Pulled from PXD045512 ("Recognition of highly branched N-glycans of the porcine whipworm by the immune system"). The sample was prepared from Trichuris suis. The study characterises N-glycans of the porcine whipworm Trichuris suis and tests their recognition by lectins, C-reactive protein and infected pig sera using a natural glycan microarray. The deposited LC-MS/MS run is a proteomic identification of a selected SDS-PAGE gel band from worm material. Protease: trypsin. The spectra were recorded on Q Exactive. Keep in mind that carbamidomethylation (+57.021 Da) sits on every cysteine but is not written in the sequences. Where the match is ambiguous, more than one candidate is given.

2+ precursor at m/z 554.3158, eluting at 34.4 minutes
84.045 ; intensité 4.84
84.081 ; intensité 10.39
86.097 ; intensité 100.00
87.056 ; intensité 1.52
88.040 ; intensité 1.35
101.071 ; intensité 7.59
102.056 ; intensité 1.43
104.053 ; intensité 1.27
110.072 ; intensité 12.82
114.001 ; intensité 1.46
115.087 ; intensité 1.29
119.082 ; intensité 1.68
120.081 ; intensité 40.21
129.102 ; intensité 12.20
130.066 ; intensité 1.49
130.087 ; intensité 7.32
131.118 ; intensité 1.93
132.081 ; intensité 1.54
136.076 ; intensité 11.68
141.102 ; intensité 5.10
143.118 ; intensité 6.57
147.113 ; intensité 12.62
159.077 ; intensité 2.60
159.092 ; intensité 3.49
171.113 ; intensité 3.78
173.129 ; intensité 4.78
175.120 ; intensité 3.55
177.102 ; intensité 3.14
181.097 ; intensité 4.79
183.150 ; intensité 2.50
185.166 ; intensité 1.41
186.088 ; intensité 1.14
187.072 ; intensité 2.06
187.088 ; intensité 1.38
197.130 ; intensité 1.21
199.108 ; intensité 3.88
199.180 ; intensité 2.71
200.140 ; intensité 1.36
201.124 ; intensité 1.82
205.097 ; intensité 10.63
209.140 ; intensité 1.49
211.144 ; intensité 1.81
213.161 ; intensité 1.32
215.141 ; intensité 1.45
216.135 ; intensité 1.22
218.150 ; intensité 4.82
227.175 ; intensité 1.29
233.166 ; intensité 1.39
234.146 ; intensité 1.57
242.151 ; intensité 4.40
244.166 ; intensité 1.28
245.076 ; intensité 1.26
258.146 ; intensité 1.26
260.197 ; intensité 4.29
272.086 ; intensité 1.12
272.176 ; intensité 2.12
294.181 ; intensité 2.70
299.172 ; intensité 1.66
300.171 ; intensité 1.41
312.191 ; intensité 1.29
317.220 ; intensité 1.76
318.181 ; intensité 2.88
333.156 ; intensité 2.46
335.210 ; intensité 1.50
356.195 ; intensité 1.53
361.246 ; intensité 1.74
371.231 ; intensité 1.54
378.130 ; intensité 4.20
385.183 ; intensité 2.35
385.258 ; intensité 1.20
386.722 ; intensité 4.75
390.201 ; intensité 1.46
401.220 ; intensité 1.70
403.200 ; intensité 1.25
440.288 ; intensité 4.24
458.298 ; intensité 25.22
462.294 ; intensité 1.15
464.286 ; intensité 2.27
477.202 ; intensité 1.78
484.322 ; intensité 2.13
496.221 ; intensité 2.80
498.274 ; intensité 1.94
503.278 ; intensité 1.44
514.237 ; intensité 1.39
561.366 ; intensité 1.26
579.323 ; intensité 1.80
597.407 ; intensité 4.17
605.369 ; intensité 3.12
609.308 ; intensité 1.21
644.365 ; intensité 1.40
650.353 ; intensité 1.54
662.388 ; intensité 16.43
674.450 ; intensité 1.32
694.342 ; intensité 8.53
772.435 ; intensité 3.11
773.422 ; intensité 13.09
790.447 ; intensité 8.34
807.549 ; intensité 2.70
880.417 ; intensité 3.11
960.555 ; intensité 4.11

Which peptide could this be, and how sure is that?
FGIQGFPTIK - high, 99%

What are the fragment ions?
{"84.045": "immonium Q-NH3", "84.081": "immonium K-NH3", "86.097": "immonium L/I", "101.071": "immonium Q", "120.081": "immonium F", "129.102": "y1-H2O", "130.087": "y1-NH3", "143.118": "int(GI-CO)", "147.113": "y1", "171.113": "int(GI)", "177.102": "a2", "181.097": "int(PT-H2O)", "186.088": "int(QG)", "187.088": "b2-H2O", "197.130": "int(TI-H2O)", "199.108": "int(PT)", "205.097": "b2", "215.141": "int(TI)", "242.151": "int(IQ)", "260.197": "y2", "294.181": "y5-H2O^2+", "299.172": "int(GIQ)", "300.171": "b3-H2O", "312.191": "int(PTI)", "318.181": "b3", "333.156": "int(QGF)", "356.195": "int(GIQG)", "361.246": "y3", "386.722": "y7-H2O^2+", "403.200": "int(GFPT)", "440.288": "y4-H2O", "458.298": "y4", "605.369": "y5", "662.388": "y6", "772.435": "y7-H2O", "773.422": "y7-NH3", "790.447": "y7", "960.555": "y9"}

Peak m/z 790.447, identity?
Peak at m/z 790.447, assigned y7: the last 7 residues (QGFPTIK), charge 1+.